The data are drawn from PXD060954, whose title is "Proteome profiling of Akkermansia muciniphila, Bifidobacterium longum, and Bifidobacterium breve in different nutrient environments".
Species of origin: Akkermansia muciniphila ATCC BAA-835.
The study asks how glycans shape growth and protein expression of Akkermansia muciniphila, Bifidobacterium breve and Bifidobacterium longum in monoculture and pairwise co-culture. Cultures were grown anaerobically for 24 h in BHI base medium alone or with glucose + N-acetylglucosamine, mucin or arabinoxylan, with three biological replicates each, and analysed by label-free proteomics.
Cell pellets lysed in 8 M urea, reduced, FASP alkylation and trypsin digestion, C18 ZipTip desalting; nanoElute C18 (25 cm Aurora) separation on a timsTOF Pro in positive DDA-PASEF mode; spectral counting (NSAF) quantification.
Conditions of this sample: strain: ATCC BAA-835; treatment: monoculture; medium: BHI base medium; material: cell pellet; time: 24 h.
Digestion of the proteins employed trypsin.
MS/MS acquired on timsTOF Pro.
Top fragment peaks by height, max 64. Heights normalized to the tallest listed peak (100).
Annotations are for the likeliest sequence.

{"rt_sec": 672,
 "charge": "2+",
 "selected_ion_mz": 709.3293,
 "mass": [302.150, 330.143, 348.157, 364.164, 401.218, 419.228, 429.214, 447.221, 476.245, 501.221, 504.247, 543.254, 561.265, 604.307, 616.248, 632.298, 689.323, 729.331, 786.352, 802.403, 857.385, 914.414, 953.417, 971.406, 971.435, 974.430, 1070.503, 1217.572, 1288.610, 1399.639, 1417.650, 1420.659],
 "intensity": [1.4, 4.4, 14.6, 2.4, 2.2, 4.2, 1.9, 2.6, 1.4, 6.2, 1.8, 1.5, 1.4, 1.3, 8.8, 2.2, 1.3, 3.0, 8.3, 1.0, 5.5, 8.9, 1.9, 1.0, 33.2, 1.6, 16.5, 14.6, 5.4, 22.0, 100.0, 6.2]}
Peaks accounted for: 364.164 y3 | 501.221 y4 | 616.248 y5 | 729.331 y6 | 786.352 y7 | 857.385 y8 | 914.414 y9 | 971.435 y10 | 1070.503 y11 | 1217.572 y12 | 1288.610 y13 | 348.157 b3 | 447.221 b4 | 504.247 b5 | 561.265 b6 | 632.298 b7 | 689.323 b8 | 802.403 b9 | 953.417 y10-H2O | 330.143 b3-H2O | 429.214 b4-H2O | 543.254 b6-H2O | 419.228 a4 | 476.245 a5 | 604.307 a7 | 1417.650 precursor
Peptide matches: {"EAFVGGAGIDHC[+57.0215]GK": 0.99}
Modified residues: carbamidomethylation on C12 | Formula: C60H92N18O20S | Monoisotopic mass: 1416.6456 Da | Error: -1.1 ppm | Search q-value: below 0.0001 | Organism: Akkermansia muciniphila | Observed mass: 1416.644 Da | Order not shown by the fragments: C12-K14